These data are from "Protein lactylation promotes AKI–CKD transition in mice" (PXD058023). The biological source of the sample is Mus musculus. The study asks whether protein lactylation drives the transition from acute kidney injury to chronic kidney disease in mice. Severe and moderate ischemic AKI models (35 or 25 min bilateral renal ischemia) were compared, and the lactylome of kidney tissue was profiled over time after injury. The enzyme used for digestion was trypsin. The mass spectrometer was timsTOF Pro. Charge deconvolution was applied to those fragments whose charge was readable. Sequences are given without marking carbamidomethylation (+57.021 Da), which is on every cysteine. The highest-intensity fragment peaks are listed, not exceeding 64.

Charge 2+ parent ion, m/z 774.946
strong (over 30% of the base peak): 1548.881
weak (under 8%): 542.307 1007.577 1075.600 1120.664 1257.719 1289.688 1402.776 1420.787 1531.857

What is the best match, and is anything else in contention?
* KYHISALYVVDLK	99%

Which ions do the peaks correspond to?
542.307 = b4; 1007.577 = y9; 1075.600 = b9; 1120.664 = y10; 1257.719 = y11; 1289.688 = b11; 1402.776 = b12; 1420.787 = y12; 1548.881 = p

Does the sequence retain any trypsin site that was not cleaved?
n = 1; after K1.